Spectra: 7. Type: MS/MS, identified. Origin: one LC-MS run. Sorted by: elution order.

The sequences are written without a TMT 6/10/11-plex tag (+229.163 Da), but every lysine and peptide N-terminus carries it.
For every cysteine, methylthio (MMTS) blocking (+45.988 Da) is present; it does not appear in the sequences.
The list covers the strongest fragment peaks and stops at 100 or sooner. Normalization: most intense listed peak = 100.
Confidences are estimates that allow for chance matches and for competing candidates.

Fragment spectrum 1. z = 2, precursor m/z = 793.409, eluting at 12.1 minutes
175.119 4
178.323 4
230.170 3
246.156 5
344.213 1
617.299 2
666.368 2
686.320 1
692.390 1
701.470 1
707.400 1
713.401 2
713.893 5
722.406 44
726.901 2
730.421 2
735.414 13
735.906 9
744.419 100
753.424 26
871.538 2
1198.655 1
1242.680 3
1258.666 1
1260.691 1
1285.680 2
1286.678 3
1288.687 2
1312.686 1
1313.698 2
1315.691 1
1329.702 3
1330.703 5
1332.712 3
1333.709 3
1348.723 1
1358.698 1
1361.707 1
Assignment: NKTS(+79.97)NQEAR
Match probability: 90%
Alternative assignments: NKT(+79.97)SNQEAR (prob. 5%)
The peaks do not settle the modification site.
Calculated mass: 1584.8027 Da
Organism: Mus musculus
Matched peaks for the leading candidate: prec-H3PO4(2+) (744.419), y2 (246.156), y1 (175.119), tag ion (230.170), b7-H3PO4 (1242.680), b4-H3PO4 (871.538), y5 (617.299), b2 (701.470), y6-H3PO4 (686.320), b1 (344.213)

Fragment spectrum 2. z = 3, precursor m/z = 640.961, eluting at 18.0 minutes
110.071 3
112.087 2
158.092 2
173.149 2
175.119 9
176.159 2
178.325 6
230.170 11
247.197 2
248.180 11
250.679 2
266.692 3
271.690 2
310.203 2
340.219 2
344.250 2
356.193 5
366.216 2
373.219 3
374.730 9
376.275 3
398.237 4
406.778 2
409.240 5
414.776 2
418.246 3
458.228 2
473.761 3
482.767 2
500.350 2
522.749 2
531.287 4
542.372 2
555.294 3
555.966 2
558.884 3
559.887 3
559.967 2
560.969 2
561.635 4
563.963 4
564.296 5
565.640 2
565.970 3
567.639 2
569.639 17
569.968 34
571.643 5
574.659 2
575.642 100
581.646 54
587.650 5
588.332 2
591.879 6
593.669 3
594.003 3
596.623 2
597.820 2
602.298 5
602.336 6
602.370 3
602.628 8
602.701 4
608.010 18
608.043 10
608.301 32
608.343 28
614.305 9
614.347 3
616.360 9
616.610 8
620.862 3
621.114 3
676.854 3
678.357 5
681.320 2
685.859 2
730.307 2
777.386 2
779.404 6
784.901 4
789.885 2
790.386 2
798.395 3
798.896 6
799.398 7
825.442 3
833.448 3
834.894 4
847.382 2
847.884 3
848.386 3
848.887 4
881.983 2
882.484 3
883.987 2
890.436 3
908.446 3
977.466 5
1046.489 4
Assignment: RRHS(+79.97)S(+79.97)ETFSAPTR
Match probability: 99%
Calculated mass: 1919.8607 Da
Organism: Mus musculus
Matched peaks: prec-H3PO4(3+) (608.301), tag ion (230.170), y1 (175.119), b4-H3PO4(2+) (374.730), y7 (779.404), y3-NH3 (356.193), y6 (678.357), y9-H3PO4 (977.466), y5 (531.287), y8 (908.446), y3 (373.219), y8-H2O (890.436), imm(H) (110.071), b3(2+) (340.219), imm(R-NH3) (112.087), b2(2+) (271.690), b2 (542.372), b6-H3PO4(2+) (522.749), b5-H3PO4(2+) (458.228), b9-H2O(2+) (730.307), y1-NH3 (158.092)

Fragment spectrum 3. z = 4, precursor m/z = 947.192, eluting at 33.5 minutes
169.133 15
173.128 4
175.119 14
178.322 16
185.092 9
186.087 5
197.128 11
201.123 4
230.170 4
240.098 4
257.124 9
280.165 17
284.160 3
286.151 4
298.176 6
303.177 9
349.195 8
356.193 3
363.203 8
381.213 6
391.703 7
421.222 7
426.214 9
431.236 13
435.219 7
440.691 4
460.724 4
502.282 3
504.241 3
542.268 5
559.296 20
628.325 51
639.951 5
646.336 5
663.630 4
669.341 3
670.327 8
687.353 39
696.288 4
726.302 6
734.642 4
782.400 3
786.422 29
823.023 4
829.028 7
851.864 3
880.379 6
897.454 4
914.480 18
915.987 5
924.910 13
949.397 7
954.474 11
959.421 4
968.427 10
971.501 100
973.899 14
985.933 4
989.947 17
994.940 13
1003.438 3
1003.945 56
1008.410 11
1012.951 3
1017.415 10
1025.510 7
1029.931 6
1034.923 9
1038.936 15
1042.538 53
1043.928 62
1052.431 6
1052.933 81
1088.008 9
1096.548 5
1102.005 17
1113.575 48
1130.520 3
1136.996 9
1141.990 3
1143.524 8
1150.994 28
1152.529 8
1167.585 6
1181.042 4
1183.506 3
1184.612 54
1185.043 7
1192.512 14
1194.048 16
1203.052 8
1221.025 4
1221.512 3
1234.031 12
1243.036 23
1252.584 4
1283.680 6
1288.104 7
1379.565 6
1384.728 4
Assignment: GGTGGS(+79.97)PGSSSSSGSSREDSAPVTTVAAAGQVQQQQR
Match probability: 98%
Calculated mass: 3784.7452 Da
Organism: Mus musculus
Matched peaks: y8 (971.501), b21(2+) (1052.933), b21-H2O(2+) (1043.928), b21-H3PO4(2+) (1003.945), y11 (1184.612), y9 (1042.538), b6-H3PO4 (628.325), y10 (1113.575), y5 (687.353), y6 (786.422), b23(2+) (1150.994), b25-H2O(2+) (1243.036), y7 (914.480), b23-H3PO4(2+) (1102.005), internal PVT-H2O (280.165), internal PV-CO (169.133), b19(2+) (973.899), y1 (175.119), b24-H2O(2+) (1192.512), y3 (431.236), b19-H3PO4(2+) (924.910), y8-NH3 (954.474), b20-H2O(2+) (1008.410), internal PV (197.128), b20(2+) (1017.415), b20-H3PO4(2+) (968.427), y2 (303.177), internal QQ (257.124), b25-H3PO4(2+) (1203.052), b24-H3PO4(2+) (1152.529), y5-NH3 (670.327), b27-H3PO4(2+) (1288.104), y9-NH3 (1025.510), b9-H2O (949.397), y12 (1283.680), b6 (726.302), b8 (880.379), internal PVT (298.176), y11-NH3 (1167.585), y10-NH3 (1096.548), internal GQ (186.087), y4-NH3 (542.268), b26-H3PO4(2+) (1252.584), tag ion (230.170), y2-NH3 (286.151), internal VT (201.123), y7-NH3 (897.454), y13 (1384.728), internal VT-CO (173.128), internal QVQ (356.193), b4 (502.282), b23-H2O(2+) (1141.990), b8-H3PO4 (782.400), b12-H3PO4 (1130.520), b17(2+) (851.864)

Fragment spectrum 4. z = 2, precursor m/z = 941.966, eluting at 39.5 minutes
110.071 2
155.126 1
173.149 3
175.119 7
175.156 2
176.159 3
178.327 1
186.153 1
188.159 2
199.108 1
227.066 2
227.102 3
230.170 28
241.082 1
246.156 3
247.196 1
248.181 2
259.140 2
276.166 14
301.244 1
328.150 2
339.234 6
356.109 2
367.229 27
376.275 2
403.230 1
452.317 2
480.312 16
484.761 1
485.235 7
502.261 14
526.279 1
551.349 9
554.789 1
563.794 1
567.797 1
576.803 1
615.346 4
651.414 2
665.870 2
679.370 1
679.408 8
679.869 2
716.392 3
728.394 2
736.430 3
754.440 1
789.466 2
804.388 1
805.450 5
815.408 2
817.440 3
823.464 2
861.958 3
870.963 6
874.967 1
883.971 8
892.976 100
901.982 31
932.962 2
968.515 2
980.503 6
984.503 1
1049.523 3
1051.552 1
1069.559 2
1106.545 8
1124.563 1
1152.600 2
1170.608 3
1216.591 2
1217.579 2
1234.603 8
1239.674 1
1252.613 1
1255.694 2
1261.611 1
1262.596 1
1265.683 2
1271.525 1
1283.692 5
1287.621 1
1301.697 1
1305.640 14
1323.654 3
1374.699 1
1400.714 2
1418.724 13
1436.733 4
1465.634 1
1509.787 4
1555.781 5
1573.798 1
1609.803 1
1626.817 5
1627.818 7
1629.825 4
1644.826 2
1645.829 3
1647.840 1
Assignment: HLAQGS(+79.97)YTTLPETR
Match probability: 99%
Calculated mass: 1881.9189 Da
Organism: Mus musculus
Matched peaks: prec-H3PO4(2+) (892.976), tag ion (230.170), b1 (367.229), b2 (480.312), y2 (276.166), y12-H3PO4 (1305.640), y4 (502.261), y13-H3PO4 (1418.724), b3 (551.349), b4 (679.408), y10-H3PO4 (1106.545), y11-H3PO4 (1234.603), y4-NH3 (485.235), y1 (175.119), a1 (339.234), y8 (980.503), b10-H3PO4 (1283.692), b6-H3PO4 (805.450), b12-H3PO4 (1509.787), y5 (615.346), b9-H3PO4 (1170.608), y6 (716.392), y7 (817.440), b5 (736.430), y9-H3PO4 (1049.523), internal PE (227.102), a2 (452.317), imm(H) (110.071), a4 (651.414), b7-H3PO4 (968.515), b8-H3PO4 (1069.559), internal PET (328.150), y2-NH3 (259.140), prec-H2O(2+) (932.962), internal PE-CO (199.108), b12(2+) (804.388), b7-H3PO4(2+) (484.761)

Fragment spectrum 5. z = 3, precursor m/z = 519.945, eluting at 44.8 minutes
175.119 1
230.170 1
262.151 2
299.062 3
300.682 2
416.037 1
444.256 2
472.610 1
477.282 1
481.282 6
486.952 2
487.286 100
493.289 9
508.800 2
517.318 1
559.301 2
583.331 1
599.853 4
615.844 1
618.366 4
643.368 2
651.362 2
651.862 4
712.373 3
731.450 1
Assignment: LSSTLERLS(+79.97)SR
Match probability: 95%
Calculated mass: 1556.8126 Da
Organism: Mus musculus
Matched peaks: prec-H3PO4(3+) (487.286), b9-H3PO4(2+) (599.853), b4 (618.366), y2 (262.151), b7(2+) (508.800), y5-H3PO4(2+) (300.682), y4-H3PO4 (444.256), y10-H3PO4(2+) (559.301), b10-H3PO4(2+) (643.368), tag ion (230.170), b3 (517.318), y1 (175.119), b5 (731.450)

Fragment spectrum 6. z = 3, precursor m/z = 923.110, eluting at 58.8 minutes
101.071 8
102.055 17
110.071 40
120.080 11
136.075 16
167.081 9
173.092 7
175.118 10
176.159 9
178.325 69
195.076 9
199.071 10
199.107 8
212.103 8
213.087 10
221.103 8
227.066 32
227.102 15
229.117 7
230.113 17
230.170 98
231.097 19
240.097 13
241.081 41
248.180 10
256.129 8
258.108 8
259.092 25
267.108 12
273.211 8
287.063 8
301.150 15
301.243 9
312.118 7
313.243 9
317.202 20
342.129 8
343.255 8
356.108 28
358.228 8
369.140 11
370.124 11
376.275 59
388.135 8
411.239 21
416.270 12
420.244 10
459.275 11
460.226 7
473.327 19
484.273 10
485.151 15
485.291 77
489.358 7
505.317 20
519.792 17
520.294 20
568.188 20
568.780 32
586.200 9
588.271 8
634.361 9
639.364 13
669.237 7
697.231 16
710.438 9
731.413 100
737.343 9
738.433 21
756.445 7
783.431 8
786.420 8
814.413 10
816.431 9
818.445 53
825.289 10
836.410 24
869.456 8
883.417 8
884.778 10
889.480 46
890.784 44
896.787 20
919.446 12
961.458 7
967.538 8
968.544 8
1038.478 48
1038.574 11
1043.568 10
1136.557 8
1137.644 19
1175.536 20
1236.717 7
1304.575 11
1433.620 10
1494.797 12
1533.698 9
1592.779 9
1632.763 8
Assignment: SVS(+79.97)PGVTQAVVEEHCASPEEK
Match probability: 99%
Calculated mass: 2766.3011 Da
Organism: Mus musculus
Matched peaks: y4 (731.413), tag ion (230.170), b3-H3PO4 (485.291), y1 (376.275), y5 (818.445), y7 (1038.478), y6 (889.480), imm(H) (110.071), b6 (836.410), b6-H3PO4 (738.433), y8 (1175.536), y2 (505.317), b1 (317.202), b10-H3PO4 (1137.644), imm(E) (102.055), internal TQA (301.150), b5-H3PO4 (639.364), b7-H2O (919.446), b2 (416.270), b13-H3PO4 (1494.797), b9-H3PO4 (1038.574), y9 (1304.575), y10 (1433.620), b5 (737.343), b14-H3PO4(2+) (816.431), y3 (634.361), b13 (1592.779), imm(Q) (101.071), y8(2+) (588.271), b8-H3PO4 M+1 (968.544), b8-H3PO4 (967.538), internal ASP (256.129), b9 (1136.557), b11-H3PO4 (1236.717)

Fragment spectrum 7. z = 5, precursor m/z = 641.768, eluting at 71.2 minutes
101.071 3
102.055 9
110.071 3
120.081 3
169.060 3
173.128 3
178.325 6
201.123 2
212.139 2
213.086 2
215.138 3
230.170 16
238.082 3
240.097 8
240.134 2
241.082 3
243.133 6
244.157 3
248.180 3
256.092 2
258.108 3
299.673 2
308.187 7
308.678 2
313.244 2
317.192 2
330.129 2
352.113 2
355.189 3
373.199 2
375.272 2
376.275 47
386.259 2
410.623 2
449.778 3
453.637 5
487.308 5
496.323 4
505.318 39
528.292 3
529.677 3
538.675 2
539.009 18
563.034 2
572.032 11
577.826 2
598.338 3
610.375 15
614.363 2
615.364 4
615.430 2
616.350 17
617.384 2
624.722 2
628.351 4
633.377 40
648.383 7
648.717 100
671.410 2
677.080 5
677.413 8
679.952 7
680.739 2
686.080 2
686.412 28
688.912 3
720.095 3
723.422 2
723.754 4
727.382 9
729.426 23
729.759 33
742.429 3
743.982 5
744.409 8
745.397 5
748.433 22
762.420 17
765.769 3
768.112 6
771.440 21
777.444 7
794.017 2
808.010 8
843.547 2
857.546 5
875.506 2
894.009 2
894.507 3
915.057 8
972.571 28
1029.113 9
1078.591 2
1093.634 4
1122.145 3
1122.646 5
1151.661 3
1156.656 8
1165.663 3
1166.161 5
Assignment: AKTKLEQQVDDLEGSLEQEK
Match probability: 99%
Calculated mass: 3203.8061 Da
Matched peaks: b11(3+) (648.717), y1 (376.275), y3 (633.377), y2 (505.318), b13(3+) M+1 (729.759), b11(2+) (972.571), b12(3+) (686.412), b13(3+) (729.426), b14(3+) (748.433), b8(3+) (539.009), y3-NH3 (616.350), y4 (762.420), tag ion (230.170), b10(3+) (610.375), b9(3+) (572.032), imm(E) (102.055), b12(2+) (1029.113), b15-H2O(2+) (1156.656), internal EQ-H2O (240.097), b8(2+) (808.010), y4-H2O (744.409), b10(2+) (915.057), b15(3+) (777.444), y3-H2O(2+) (308.187), b6(2+) (679.952), internal LE (243.133), y2-H2O (487.308), b7(2+) (743.982), b6(3+) (453.637), b9(2+) (857.546), b14(2+) M+1 (1122.646), y4-NH3 (745.397), b15(2+) M+1 (1166.161), b13(2+) (1093.634), y3-H2O (615.364), b7(3+) (496.323), internal SL-CO (173.128), y2-H2O(2+) (244.157), internal EQ (258.108), b15(2+) (1165.663), internal LE-CO (215.138), imm(Q) (101.071), b14(2+) (1122.145), y4-NH3(2+) (373.199), internal SL (201.123), b5(3+) (410.623), b5(2+) (615.430), y3-NH3(2+) (308.678), y3(2+) (317.192), y5 (875.506), internal VDD (330.129)

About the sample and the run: Organism: Mus musculus. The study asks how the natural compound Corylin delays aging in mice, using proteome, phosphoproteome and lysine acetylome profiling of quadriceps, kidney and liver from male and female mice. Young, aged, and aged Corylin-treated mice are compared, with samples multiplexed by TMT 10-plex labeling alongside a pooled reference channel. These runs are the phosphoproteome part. Sample conditions: strain: C57BL/6J; material: quadriceps muscle; extract: TiO2 phosphopeptide enrichment (acetyl-lysine flow-through); sex: female; mixed groups: young, aged, aged + Corylin, pooled reference. The proteins underwent trypsin digestion. The mass spectrometer was Orbitrap Fusion Lumos.